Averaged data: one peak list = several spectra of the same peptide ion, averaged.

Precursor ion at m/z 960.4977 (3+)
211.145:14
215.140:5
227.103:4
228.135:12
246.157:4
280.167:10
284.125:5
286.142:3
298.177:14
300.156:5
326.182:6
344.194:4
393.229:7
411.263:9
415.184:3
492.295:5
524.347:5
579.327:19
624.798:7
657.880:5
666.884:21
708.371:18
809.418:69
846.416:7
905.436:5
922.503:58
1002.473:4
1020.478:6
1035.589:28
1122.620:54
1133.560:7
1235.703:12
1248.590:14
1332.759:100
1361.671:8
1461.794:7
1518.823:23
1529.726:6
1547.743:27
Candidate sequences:
- GTGKWTSQSSLDLGEPLSLITESVFAR (prob. 99%)
Matched intensity: 97%; Cleavages seen: 18 of 26; Order taken from the database: G1-K4, W5-Q8, A26-R27
Ion assignments: 1332.759 is y_12, 809.418 is y_7, 922.503 is y_8, 1122.620 is y_10, 1035.589 is y_9, 1547.743 is b_15, 1518.823 is y_14, 666.884 is y_12^2+, 579.327 is y_5, 708.371 is y_6, 211.145 is internal PL, 1248.590 is b_12, 298.177 is internal PLS, 1235.703 is y_11, 280.167 is internal PLS-H2O, 411.263 is internal PLSL, 1361.671 is b_13, 393.229 is y_3, 846.416 is b_8, 1133.560 is b_11, 1461.794 is y_13, 624.798 is b_12^2+, 1529.726 is b_15-H2O, 1020.478 is b_10, 326.182 is b_4-H2O, 524.347 is internal PLSLI, 215.140 is internal IT, 300.156 is internal LGE, 284.125 is internal GEP, 492.295 is y_4, 657.880 is y_12-H2O^2+, 246.157 is y_2, 1002.473 is b_10-H2O, 344.194 is b_4, 227.103 is internal EP, 415.184 is internal DLGE, 286.142 is internal DLG

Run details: The sample comes from Escherichia coli. The peptide ions were fragmented by HCD.